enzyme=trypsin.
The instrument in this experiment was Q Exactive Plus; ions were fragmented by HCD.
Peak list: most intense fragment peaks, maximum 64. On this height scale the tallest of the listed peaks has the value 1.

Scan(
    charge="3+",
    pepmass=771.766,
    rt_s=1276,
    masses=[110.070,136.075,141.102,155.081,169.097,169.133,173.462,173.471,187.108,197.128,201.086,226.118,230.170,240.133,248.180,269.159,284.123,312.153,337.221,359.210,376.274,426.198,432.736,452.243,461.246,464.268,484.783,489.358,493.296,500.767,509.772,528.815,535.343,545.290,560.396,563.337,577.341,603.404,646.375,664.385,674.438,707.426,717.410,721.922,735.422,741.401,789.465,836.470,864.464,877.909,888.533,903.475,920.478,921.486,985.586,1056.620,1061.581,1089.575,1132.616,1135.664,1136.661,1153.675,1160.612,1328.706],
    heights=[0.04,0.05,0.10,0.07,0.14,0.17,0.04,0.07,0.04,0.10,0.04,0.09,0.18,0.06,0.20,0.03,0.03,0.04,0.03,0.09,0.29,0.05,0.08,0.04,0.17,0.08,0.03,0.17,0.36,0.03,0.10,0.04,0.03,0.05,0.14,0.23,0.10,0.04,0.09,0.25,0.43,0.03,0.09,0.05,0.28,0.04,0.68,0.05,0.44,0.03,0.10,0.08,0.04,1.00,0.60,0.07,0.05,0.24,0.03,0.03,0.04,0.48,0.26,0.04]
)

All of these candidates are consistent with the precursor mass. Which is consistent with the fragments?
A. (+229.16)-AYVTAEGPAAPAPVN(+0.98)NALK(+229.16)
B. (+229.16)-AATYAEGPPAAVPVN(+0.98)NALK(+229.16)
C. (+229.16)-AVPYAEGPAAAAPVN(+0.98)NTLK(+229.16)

Select A ((+229.16)-AYVTAEGPAAPAPVN(+0.98)NALK(+229.16)). The number of matched b and y ions is 21 for A, 9 for B and 2 for C.

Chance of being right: 98%
Ion assignments:
921.486,b7
789.465,y5
985.586,y7
1153.675,y9
864.464,b6
674.438,y4
493.296,y7++
376.274,y1
735.422,b5
1160.612,b10
664.385,b4
1089.575,b9
563.337,b3
230.170,cleaved tag
169.133,int. PV-CO
489.358,y2
169.097,int. PA
560.396,y3
141.102,int. PA-CO
577.341,y9++
197.128,int. PV
888.533,y6
717.410,b5-H2O
226.118,int. GPA
646.375,b4-H2O
464.268,b2
903.475,b7-H2O
1056.620,y8
155.081,int. GP
240.133,int. PAA
136.075,Y immonium
426.198,int. PVN(+0.98)N
836.470,a6
1061.581,a9
312.153,int. PVN(+0.98)
1328.706,b12
201.086,int. AE
528.815,y8++
484.783,y7-NH3++
1132.616,a10
535.343,a3
284.123,int. EGP
707.426,a5